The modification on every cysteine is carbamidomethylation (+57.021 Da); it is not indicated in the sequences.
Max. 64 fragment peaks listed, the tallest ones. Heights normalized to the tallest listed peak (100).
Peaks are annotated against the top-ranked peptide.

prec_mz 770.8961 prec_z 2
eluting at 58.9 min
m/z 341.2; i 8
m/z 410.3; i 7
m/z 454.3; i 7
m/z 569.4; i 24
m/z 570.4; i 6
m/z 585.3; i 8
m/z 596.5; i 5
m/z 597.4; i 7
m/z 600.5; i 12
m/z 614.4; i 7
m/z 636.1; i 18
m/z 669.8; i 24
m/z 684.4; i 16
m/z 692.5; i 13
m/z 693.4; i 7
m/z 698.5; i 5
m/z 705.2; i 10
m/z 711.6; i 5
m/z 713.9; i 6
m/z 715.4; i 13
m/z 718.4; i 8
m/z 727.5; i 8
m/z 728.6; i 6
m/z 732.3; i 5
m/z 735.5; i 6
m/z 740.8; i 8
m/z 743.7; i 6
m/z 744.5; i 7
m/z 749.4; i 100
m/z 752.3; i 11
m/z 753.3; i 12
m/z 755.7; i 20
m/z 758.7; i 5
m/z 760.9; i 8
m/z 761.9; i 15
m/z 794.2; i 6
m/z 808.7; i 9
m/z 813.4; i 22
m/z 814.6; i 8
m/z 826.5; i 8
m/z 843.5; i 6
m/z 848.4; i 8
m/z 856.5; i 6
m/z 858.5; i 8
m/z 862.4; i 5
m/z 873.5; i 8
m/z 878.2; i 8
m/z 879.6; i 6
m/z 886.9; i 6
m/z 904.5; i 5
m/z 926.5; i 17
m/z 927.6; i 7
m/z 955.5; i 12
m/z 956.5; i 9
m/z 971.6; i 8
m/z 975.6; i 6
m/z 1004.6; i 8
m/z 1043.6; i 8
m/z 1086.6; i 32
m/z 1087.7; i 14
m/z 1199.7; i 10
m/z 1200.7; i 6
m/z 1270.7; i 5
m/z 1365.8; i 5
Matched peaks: {"341.2": "b4", "454.3": "b5", "569.4": "y5", "570.4": "y5 M+1", "596.5": "b6-H2O", "600.5": "y10++", "614.4": "b6", "636.1": "y11++", "684.4": "y6", "692.5": "y12++", "727.5": "b7", "813.4": "y7", "814.6": "y7 M+1", "856.5": "b8", "926.5": "y8", "927.6": "y8 M+1", "971.6": "b9", "1086.6": "y9", "1087.7": "y9 M+1", "1199.7": "y10", "1270.7": "y11"}
Match: GVIALCIEDGSIHR selected as M+1
Conf.: 90%
Modifications: only the fixed ones
Molecular formula: C65H110N20O21S
Share of listed intensity explained: 36%
From protein: Succinate dehydrogenase [ubiquinone] flavoprotein subunit, mitochondrial (Sdha, Q8K2B3)
Taxon: Mus musculus
Precursor neutral mass: 1539.778 Da (M+1 peak)
Order not shown by the fragments: G1-V2, G10-R14

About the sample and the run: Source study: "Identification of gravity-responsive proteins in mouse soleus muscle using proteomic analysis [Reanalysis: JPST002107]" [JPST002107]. The biological material was derived from Mus musculus. For digestion, trypsin was used. The fragmentation method was CID, and the measurements were made on LTQ Orbitrap Elite. The fragment scans are low resolution (about ±0.5 m/z).